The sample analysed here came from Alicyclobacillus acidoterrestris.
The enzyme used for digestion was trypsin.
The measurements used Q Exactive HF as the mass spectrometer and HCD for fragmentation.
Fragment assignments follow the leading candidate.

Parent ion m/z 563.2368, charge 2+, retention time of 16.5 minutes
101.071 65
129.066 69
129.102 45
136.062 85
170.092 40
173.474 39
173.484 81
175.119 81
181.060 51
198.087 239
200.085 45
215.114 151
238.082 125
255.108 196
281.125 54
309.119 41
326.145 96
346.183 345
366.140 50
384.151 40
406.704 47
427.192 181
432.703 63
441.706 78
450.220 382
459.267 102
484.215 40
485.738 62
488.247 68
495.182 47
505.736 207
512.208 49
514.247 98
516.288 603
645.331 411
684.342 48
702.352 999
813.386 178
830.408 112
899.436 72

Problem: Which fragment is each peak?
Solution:
| m/z | ion |
|---|---|
| 175.119 | y(1) +R |
| 346.183 | y(3) +GN |
| 459.267 | y(4) +L |
| 516.288 | y(5) +G |
| 645.331 | y(6) +E |
| 702.352 | y(7) +G |
| 830.408 | y(8) +Q |
| 129.066 | b(2) +GA |
| 684.342 | y(7)-H2O |
| 813.386 | y(8)-NH3 |
| 406.704 | y(8)-H2O(2+) |
| 899.436 | y(9)-H3PO4 |
| 450.220 | y(9)-H3PO4(2+) |
| 485.738 | y(10)-H3PO4(2+) |
| 198.087 | b(3)-H3PO4 |
| 326.145 | b(4)-H3PO4 |
| 512.208 | b(6)-H3PO4 |
| 101.071 | a(2) |
| 514.247 | precursor-H3PO4(2+) |

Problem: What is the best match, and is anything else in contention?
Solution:
* GAS[+79.9663]QGEGLGNR [confident]

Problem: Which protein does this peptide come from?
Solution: Ribosome-binding ATPase YchF (ychF, T0BZY0), residues 79 to 89.